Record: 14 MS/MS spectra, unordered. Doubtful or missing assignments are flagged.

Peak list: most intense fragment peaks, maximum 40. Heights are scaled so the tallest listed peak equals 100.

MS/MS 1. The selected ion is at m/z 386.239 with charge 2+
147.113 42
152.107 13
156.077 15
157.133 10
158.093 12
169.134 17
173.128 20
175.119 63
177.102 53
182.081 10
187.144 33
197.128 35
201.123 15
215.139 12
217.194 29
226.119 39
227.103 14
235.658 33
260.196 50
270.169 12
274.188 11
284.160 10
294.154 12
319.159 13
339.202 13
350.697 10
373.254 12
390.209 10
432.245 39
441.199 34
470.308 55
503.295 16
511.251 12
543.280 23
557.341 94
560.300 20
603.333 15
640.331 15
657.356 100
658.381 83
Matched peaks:
mz,ion
175.119,y1 +R
274.188,y2 +V
373.254,y3 +V
470.308,y4 +P
235.658,y4²⁺
557.341,y5 +S
658.381,y6 +T
215.139,b2 +LT
158.093,y1-NH3
270.169,y5-H2O²⁺
197.128,b2-H2O
284.160,b3-H2O
187.144,a2
First choice: LTSPVVR
Reliability: secure

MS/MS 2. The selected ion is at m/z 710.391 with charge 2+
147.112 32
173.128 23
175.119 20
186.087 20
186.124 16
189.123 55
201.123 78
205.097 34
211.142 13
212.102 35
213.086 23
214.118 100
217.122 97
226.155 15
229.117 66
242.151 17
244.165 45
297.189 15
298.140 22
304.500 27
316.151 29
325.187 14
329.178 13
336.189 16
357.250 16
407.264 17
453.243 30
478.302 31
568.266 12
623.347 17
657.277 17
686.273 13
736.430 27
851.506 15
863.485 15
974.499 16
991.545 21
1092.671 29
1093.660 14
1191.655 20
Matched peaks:
mz,ion
147.112,y1 +K
407.264,y3 +FL
478.302,y4 +A
863.485,y7 +E[+14.0157]EI
991.545,y8 +Q
1191.655,y10 +SL
229.117,b2 +VE
316.151,b3 +S
298.140,b3-H2O
201.123,a2
329.178,int(SLQ)
First choice: VESLQE[+14.0157]EIAFLK
Reliability: uncertain
Other contenders: VESLQEE[+14.0157]IAFLK [uncertain]

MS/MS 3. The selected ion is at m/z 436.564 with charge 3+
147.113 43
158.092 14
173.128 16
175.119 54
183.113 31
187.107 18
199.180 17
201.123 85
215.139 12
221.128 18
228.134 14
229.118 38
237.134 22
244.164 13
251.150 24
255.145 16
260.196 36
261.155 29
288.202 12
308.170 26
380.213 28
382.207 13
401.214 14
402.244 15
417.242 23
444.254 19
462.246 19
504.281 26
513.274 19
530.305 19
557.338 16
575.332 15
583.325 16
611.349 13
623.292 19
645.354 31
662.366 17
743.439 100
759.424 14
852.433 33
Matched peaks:
mz,ion
147.113,y1 +K
260.196,y2 +L
852.433,y7
229.118,b2 +VE
201.123,a2
382.207,int(VQGP)
First choice: VEVQGPDWHLK
Reliability: secure

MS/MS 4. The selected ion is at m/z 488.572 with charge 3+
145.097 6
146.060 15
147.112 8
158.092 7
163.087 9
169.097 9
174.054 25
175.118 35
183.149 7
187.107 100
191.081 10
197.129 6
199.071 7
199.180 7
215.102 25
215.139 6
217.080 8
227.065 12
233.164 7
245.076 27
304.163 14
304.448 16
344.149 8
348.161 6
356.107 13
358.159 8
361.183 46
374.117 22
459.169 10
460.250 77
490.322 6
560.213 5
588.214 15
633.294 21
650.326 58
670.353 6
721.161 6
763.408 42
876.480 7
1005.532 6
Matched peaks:
mz,ion
175.118,y1 +R
304.163,y2 +E
361.183,y3 +G
460.250,y4 +V
650.326,y5 +W[+3.9949]
763.408,y6 +L
1005.532,y8 +EI
215.102,b2 +DV
344.149,b3 +E
459.169,b4 +D
588.214,b5 +E
158.092,y1-NH3
633.294,y5-NH3
187.107,a2
217.080,int(ED-CO)
227.065,int(ED-H2O)
245.076,int(ED)
356.107,int(EDE-H2O)
358.159,int(DEI)
374.117,int(EDE)
First choice: DVEDEILW[+3.9949]VGER
Reliability: probable

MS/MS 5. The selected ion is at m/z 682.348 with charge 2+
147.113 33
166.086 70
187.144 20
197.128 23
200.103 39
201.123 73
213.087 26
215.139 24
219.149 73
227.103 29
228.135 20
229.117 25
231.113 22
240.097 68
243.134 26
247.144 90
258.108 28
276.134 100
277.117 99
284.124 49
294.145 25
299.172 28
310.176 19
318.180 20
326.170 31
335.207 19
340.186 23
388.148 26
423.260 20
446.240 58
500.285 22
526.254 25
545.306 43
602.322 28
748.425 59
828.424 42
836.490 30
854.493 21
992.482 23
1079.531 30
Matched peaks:
mz,ion
166.086,y1 +F
294.145,y2 +Q
247.144,b2 +FV
318.180,b3 +A
446.240,b4 +Q
545.306,b5 +V
602.322,b6 +G
828.424,b8 +PE
276.134,y2-H2O
277.117,y2-NH3
219.149,a2
284.124,int(GPE)
299.172,int(VAQ)
340.186,int(PEI)
First choice: FVAQVGPEIEQF
Reliability: secure

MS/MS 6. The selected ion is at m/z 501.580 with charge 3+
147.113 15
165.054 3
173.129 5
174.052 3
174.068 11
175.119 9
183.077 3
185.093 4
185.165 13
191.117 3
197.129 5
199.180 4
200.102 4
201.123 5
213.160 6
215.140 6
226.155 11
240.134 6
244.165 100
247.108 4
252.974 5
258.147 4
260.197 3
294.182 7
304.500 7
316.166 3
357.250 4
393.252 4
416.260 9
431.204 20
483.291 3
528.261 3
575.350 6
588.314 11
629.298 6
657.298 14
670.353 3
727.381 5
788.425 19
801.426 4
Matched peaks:
mz,ion
147.113,y1 +K
294.182,y2 +F
393.252,y3 +V
197.129,y3²⁺
670.353,y5 +SW[+3.9949]
727.381,y6 +G
431.204,b3-H2O
528.261,b4-H2O
657.298,b5-H2O
First choice: EYRPETGSW[+3.9949]VFK
Reliability: uncertain

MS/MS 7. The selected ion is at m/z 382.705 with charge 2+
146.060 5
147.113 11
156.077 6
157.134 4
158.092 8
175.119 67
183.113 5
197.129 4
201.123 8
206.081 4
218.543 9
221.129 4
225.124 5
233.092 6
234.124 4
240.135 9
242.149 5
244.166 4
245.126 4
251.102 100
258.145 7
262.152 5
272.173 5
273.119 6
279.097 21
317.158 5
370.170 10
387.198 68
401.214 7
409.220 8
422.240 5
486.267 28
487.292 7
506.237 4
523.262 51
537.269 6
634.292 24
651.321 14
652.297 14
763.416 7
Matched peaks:
mz,ion
175.119,y1 +R
262.152,y2 +S
409.220,y3 +F
523.262,y4 +N
651.321,y6 +AG
242.149,b3 +LAG
158.092,y1-NH3
245.126,y2-NH3
506.237,y4-NH3
634.292,y6-NH3
317.158,y6-H2O²⁺
157.134,a2
First choice: LAGNFSR
Reliability: uncertain
Other contenders: IAGNFSR [uncertain]

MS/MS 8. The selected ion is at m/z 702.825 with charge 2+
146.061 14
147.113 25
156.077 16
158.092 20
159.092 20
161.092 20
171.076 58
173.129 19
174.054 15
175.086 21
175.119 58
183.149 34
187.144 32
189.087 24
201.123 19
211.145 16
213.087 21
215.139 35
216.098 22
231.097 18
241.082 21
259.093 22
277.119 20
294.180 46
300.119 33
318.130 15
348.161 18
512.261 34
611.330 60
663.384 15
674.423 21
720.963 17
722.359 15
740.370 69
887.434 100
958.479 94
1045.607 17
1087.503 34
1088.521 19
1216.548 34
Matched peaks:
mz,ion
175.119,y1 +R
512.261,y3 +FW[+3.9949]
611.330,y4 +V
740.370,y5 +E
887.434,y6 +F
958.479,y7 +A
1216.548,y9 +EE
189.087,b2 +ST
318.130,b3 +E
158.092,y1-NH3
348.161,y2-NH3
722.359,y5-H2O
171.076,b2-H2O
300.119,b3-H2O
161.092,a2
213.087,int(TE-H2O)
231.097,int(TE)
241.082,int(EE-H2O)
259.093,int(EE)
277.119,int(FE)
159.092,imm(W)
First choice: STEEAFEVFW[+3.9949]R
Reliability: probable

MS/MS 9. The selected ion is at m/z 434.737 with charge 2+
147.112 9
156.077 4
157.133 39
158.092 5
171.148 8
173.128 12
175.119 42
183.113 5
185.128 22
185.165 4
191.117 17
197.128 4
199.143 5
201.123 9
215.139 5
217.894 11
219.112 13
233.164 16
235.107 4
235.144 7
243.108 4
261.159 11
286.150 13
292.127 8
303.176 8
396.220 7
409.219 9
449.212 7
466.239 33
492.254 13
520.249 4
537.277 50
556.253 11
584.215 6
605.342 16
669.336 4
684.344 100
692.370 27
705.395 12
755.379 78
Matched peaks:
mz,ion
175.119,y1 +R
303.176,y2 +Q
466.239,y3 +Y
537.277,y4 +A
684.344,y5 +F
755.379,y6 +A
185.128,b2 +IA
158.092,y1-NH3
286.150,y2-NH3
449.212,y3-NH3
520.249,y4-NH3
157.133,a2
191.117,int(AF-CO)
219.112,int(AF)
235.107,int(AY)
292.127,int(YQ)
First choice: IAFAYQR
Reliability: secure

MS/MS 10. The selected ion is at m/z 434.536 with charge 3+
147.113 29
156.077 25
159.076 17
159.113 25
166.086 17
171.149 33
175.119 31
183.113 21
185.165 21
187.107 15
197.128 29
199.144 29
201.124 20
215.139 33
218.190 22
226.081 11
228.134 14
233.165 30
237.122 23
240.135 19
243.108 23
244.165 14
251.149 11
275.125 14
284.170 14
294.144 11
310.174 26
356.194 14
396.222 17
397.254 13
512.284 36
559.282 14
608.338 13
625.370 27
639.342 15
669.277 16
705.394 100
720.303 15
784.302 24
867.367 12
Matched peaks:
mz,ion
156.077,y1 +H
669.277,y5
784.302,y6 +D
159.076,b2 +AS
275.125,y2-H2O
720.303,y6-CH4SO
240.135,b3-H2O
First choice: ASVLFDTM[+15.9949]QHH
Reliability: favoured

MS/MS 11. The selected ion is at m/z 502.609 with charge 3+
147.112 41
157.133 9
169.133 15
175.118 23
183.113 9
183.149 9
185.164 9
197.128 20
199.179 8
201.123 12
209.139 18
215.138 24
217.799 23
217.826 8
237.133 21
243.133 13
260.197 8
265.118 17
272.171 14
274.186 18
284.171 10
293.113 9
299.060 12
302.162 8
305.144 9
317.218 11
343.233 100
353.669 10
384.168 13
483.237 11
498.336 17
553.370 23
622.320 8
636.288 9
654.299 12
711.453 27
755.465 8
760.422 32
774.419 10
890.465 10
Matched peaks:
mz,ion
147.112,y1 +K
343.233,y3 +PV
553.370,y5 +PI
755.465,y7 +TT
237.133,b2 +HV
384.168,b3 +M[+15.9949]
483.237,b4 +V
654.299,b6 +NG
636.288,b6-H2O
209.139,a2
First choice: HVM[+15.9949]VNGPTTPIPVK
Reliability: secure

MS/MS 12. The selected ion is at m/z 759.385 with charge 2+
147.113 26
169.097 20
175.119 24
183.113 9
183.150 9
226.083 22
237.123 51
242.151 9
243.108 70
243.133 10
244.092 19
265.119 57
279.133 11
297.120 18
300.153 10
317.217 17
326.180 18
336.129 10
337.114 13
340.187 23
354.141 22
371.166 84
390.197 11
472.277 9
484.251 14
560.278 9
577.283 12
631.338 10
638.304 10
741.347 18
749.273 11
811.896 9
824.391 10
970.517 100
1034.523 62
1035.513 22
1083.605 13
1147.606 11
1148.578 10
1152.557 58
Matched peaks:
mz,ion
147.113,y1 +K
824.391,y7
1034.523,y9 +PI
1147.606,y10 +L
243.108,b2 +NQ
371.166,b3 +Q
484.251,b4 +L
631.338,y6-CH4SO
970.517,y9-CH4SO
1083.605,y10-CH4SO
226.083,b2-NH3
354.141,b3-NH3
340.187,int(PIE)
First choice: NQQLPIESQM[+15.9949]VSK
Reliability: probable

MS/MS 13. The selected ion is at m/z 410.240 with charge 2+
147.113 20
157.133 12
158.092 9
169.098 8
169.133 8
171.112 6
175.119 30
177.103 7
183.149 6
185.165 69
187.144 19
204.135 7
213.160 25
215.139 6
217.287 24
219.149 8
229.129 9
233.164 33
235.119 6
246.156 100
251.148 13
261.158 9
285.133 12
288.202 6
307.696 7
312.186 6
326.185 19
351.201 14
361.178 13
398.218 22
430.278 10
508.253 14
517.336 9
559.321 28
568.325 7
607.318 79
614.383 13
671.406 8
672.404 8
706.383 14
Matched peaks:
mz,ion
175.119,y1 +R
246.156,y2 +A
361.178,y3 +D
508.253,y4 +F
607.318,y5 +V
706.383,y6 +V
213.160,b2 +LV
158.092,y1-NH3
229.129,y2-NH3
185.165,a2
First choice: LVVFDAR
Reliability: probable

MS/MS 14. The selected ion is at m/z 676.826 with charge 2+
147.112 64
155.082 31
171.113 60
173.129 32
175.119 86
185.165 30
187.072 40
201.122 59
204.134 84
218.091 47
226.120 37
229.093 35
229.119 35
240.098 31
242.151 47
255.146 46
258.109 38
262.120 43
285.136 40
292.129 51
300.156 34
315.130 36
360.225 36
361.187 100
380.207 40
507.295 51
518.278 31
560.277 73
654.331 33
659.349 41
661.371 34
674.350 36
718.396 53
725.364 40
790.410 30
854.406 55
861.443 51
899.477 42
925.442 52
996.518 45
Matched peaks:
mz,ion
147.112,y1 +K
204.134,y2 +G
360.225,y4 +GV
507.295,y5 +F
654.331,y6 +M[+15.9949]
725.364,y7 +A
854.406,y8 +E
925.442,y9 +A
171.113,b2 +IG
300.156,b3 +E
661.371,y7-CH4SO
790.410,y8-CH4SO
861.443,y9-CH4SO
315.130,int(GEQ)
361.187,int(FGVG)
First choice: IGEQAEAM[+15.9949]FGVGK
Reliability: probable

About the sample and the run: Sample from Homo sapiens. The study tests a T2A self-cleaving peptide and a non-cleavable mutant as matched controls for TurboID proximity labeling, so that the protein of interest is present in both experimental and control setups. It is applied to find interactors of the glucocorticoid receptor and the SARS-CoV-2 nucleocapsid and NSP7 proteins in doxycycline-inducible human cells. The sample was digested using trypsin. Instrument of acquisition: Q Exactive HF. Multiply charged fragments may be listed at their singly charged m/z, since the data were charge-deconvoluted.